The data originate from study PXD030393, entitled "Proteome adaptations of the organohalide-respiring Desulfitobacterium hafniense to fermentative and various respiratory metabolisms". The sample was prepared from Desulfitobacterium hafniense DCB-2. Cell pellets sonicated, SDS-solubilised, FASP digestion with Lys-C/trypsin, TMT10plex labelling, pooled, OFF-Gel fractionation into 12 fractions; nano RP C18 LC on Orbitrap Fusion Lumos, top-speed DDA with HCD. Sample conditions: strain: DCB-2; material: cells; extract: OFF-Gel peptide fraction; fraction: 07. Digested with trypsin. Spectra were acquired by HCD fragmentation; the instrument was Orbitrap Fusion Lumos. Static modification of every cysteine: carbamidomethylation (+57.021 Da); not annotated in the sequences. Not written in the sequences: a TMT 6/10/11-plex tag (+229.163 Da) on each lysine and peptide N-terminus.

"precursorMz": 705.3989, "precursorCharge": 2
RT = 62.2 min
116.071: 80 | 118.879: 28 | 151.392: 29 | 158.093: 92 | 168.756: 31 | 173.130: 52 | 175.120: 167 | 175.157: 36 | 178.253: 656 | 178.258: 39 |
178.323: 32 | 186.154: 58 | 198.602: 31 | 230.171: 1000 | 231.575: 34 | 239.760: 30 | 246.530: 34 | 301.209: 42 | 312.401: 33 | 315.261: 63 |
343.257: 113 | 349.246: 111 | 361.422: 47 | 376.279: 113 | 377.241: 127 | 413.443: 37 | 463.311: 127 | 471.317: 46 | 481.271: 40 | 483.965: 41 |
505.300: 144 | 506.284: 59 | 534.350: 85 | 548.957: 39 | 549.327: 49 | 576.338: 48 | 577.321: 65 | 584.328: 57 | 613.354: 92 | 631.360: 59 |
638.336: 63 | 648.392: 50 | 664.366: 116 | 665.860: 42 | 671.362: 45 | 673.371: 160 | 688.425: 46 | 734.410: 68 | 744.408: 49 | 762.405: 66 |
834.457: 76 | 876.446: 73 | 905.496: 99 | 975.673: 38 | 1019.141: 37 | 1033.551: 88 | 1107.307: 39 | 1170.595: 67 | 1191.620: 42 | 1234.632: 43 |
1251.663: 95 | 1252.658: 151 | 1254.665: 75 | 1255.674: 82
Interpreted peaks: 376.279 -> y1 +K | 463.311 -> y2 +S | 534.350 -> y3 +A | 648.392 -> y4 +N | 834.457 -> y6 +GQ(deam) | 905.496 -> y7 +A | 1033.551 -> y8 +Q | 377.241 -> b1 +F | 505.300 -> b2 +Q | 576.338 -> b3 +A | 762.405 -> b5 +GQ(deam) | 876.446 -> b6 +N | 631.360 -> y4-NH3 | 349.246 -> a1 | 734.410 -> a5 | 230.171 -> intact tag
Proposed peptide: FQAGQ(deam)NASK (prob. 0.98)
Molecular formula: C56[13C]8H102N14[15N]2O19; Matched intensity: 40%; Bond coverage: 7 of 8; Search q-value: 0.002; Protein: DUF881 domain-containing protein (Dhaf_0147, B8FZD2); Protein positions: 69-77; Protein's organism: Desulfitobacterium hafniense; Residues whose order the peaks leave open: G4-Q5